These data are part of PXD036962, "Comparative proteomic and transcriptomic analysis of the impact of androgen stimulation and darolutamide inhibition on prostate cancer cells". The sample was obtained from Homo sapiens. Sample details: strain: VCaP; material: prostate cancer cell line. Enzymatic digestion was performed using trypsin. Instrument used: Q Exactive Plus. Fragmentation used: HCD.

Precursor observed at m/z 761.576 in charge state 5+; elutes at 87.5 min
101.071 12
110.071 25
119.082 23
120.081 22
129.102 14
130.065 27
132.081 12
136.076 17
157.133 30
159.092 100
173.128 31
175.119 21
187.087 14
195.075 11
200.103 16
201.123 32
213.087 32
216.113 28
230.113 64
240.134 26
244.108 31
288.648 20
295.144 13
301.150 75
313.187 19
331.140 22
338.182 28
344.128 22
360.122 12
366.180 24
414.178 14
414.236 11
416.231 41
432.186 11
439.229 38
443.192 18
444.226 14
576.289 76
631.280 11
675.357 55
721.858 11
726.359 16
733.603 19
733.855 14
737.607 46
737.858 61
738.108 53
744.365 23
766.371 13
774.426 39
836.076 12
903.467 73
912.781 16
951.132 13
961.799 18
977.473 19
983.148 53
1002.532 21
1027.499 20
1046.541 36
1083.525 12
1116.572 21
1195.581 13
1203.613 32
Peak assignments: 175.119: y1, 338.182: y2, 439.229: y3, 576.289: y4, 288.648: y4^2, 675.357: y5, 774.426: y6, 903.467: y7, 1002.532: y8, 1116.572: y9, 1203.613: y10, 1195.581: y20^2, 983.148: y25^3, 201.123: b2, 444.226: b4, 744.365: b7, 240.134: b3-H2O, 726.359: b7-H2O, 173.128: a2, 416.231: a4, 200.103: internal-QA, 213.087: internal-PD, 216.113: internal-GW-CO, 230.113: internal-TQ, 244.108: internal-GW, 301.150: internal-TQA, 313.187: internal-QAL, 331.140: internal-SGW, 360.122: internal-PDM(ox), 414.236: internal-TQAL, 432.186: internal-SGWT, 101.071: imm. Q, 110.071: imm. H, 120.081: imm. F, 136.076: imm. Y, 159.092: imm. W
Peptide: ISGWTQALPDM(ox)VVSHLFGKEEMQSNVEVVHTYR 90%; alternatively ISGWTQALPDMVVSHLFGKEEM(ox)QSNVEVVHTYR 5%
Elemental formula: C168H259N45O52S2; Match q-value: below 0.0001; Protein match: Protein NDRG1 (NDRG1, Q92597); Residues: 180-212; Taxon: Homo sapiens; Measured neutral mass: 3802.844 Da